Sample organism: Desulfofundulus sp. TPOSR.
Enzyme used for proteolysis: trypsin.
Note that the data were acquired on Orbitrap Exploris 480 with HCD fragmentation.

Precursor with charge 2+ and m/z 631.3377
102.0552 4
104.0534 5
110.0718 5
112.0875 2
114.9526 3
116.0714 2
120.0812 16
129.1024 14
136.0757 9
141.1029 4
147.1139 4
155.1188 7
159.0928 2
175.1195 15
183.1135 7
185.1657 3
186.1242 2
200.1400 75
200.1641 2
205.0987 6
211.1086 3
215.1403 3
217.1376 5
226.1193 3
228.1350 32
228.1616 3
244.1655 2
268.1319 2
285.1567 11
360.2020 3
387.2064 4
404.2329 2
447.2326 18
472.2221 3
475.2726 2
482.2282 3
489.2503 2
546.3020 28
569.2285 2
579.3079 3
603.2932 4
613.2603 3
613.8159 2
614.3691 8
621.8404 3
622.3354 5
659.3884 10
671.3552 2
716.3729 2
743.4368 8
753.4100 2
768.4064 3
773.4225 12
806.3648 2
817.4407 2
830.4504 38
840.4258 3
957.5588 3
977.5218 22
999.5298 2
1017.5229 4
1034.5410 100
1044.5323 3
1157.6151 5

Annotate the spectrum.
{"175.12": "y1 +R", "360.20": "y3 +AN", "447.23": "y4 +S", "546.30": "y5 +V", "659.39": "y6 +I", "773.42": "y7 +N", "830.45": "y8 +G", "977.52": "y9 +F", "1034.54": "y10 +G", "228.14": "b2 +NI", "285.16": "b3 +G", "489.25": "b5 +FG", "603.29": "b6 +N", "716.37": "b7 +I", "1017.52": "y10-NH3", "211.11": "b2-NH3", "268.13": "b3-NH3", "472.22": "b5-NH3", "200.14": "a2", "622.34": "precursor-H2O(2+)", "205.10": "internal GF", "112.09": "imm R-NH3", "120.08": "imm F"}

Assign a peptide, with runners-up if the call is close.
NIGFGNIVSANR (firm)

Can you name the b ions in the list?
b2, b3, b5, b6 and b7.